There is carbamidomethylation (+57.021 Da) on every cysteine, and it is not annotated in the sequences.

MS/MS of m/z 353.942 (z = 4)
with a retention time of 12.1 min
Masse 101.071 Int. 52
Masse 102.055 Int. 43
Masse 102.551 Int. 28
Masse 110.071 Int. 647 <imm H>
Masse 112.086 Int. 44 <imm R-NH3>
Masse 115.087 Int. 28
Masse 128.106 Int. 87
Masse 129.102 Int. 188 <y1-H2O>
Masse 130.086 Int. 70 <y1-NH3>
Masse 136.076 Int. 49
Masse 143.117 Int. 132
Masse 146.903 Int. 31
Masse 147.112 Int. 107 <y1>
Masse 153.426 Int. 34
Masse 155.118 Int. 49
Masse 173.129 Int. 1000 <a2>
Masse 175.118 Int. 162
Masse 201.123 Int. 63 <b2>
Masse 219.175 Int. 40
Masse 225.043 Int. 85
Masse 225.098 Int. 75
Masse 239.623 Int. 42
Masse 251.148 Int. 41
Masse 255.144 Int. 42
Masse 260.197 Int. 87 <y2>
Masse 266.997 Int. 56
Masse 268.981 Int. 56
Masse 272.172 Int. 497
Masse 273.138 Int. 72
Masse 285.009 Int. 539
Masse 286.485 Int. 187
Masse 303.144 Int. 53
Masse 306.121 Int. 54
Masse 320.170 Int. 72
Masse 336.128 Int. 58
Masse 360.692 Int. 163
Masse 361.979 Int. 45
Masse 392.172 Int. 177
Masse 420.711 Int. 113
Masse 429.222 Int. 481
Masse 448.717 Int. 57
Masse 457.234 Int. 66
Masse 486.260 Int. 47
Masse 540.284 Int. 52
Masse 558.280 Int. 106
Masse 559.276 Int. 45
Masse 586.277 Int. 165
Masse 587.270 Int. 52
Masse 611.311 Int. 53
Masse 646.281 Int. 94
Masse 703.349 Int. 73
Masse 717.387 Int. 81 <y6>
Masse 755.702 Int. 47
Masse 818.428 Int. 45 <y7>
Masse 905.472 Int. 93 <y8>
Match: TVAVHSTADRDLK
Posterior probability: 99%
Other contenders: -
PTMs: none | Formula: C59H101N19O21 | Calculated mass: 1411.7419 Da | Protein: Biotin carboxylase (VC_0295, Q9KV62) | Taxon: Vibrio cholerae | Precursor neutral mass: 1411.739 Da

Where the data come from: organism=Vibrio cholerae O1 biovar El Tor str. N16961. Sample conditions: strain: N16961; material: membrane fraction; fraction: gel band 10. Protein digestion was performed with trypsin. Mass spectrometer used: Orbitrap Fusion Lumos.